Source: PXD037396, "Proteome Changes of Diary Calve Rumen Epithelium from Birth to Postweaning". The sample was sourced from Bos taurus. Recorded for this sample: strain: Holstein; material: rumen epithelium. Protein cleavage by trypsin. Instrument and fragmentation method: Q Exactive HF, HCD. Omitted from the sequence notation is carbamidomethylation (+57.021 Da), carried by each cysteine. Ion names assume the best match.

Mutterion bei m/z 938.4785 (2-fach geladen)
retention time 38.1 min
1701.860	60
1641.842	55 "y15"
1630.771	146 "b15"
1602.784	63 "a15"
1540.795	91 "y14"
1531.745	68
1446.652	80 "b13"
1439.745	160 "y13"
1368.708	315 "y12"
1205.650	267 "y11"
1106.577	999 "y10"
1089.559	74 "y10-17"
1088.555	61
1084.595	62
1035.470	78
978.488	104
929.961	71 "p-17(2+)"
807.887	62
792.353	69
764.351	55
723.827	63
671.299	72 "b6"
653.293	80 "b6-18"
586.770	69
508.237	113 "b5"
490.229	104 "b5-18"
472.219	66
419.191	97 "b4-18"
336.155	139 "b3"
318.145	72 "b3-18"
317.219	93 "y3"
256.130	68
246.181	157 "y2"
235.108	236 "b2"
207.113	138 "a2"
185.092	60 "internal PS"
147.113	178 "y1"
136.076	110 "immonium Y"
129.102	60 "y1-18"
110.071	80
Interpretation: YATTAYVPSEQVNLAVK with a sodium ion in place of a proton (+21.982 Da) (unlocalised), fairly high, 90%
Neutral mass: 1874.942 Da